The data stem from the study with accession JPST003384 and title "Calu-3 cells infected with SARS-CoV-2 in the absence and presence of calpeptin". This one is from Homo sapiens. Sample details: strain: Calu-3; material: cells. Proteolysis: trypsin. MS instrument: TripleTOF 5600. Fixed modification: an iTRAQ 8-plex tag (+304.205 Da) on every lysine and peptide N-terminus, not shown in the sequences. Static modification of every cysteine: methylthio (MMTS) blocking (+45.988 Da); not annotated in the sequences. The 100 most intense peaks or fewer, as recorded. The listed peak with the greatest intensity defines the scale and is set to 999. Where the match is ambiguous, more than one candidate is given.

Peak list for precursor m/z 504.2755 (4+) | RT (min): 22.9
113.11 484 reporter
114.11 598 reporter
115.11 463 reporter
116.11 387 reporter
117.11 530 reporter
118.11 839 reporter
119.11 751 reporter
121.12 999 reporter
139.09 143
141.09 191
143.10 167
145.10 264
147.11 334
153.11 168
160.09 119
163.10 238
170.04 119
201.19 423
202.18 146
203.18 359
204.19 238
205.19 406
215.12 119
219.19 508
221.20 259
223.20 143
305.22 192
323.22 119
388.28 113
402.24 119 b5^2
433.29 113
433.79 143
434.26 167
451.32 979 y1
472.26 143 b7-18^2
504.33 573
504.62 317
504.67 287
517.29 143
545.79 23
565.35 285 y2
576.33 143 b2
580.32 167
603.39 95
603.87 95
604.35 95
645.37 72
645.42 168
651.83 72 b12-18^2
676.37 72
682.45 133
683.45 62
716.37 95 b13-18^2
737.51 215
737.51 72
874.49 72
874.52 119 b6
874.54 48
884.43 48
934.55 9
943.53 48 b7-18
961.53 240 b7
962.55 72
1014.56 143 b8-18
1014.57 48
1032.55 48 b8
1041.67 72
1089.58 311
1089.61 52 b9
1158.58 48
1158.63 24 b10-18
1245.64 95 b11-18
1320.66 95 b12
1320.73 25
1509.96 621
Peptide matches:
1. DRGVAASAGSSGENK (confidence 99%)
Elemental formula: C68[13C]14H140N26[15N]2O30 | Precursor error: +1.4 ppm | Share of listed intensity explained: 46% | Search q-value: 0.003 | From protein: Replication factor C subunit 4 (RFC4, P35249) | Location: 19-33 | Observed mass: 2013.073 Da